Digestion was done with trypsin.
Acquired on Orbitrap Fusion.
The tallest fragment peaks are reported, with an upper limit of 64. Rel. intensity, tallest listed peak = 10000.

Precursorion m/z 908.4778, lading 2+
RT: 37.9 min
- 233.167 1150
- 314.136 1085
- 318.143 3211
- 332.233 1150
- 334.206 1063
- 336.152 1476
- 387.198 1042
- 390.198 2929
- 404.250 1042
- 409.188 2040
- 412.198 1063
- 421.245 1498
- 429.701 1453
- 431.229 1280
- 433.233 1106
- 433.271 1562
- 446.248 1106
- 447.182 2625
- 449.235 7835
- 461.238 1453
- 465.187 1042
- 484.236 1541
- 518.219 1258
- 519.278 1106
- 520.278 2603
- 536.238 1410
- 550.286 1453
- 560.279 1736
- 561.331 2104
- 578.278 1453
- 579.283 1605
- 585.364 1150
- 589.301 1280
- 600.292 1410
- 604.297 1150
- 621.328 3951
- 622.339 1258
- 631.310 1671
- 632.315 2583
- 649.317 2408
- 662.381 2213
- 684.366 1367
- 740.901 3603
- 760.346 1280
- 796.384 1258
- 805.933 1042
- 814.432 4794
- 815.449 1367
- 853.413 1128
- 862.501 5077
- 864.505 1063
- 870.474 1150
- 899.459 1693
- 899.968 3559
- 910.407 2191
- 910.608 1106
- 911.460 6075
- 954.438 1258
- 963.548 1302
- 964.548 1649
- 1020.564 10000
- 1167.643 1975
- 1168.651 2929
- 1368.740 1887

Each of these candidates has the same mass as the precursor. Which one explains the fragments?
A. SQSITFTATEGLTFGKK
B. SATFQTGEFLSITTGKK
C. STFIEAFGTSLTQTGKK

C - STFIEAFGTSLTQTGKK.

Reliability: 0.99
Peak annotations: y10 (1020.564), b4 (449.235), y8 (862.501), y15^2 (814.432), y14^2 (740.901), parent-NH3^2 (899.968), b3-H2O (318.143), FIE internal (390.198), b6 (649.317), y6 (662.381), y5 (561.331), y11 (1167.643), b5-H2O (560.279), parent-H2O^2 (899.459), b6-H2O (631.310), y4 (433.271), a4 (421.245), b3 (336.152), FIEA internal (461.238), a5 (550.286), b5 (578.278), y13^2 (684.366), y9 (963.548), b4-H2O (431.229), b7 (796.384), b9 (954.438), y3 (332.233), b8 (853.413), y15-NH3^2 (805.933)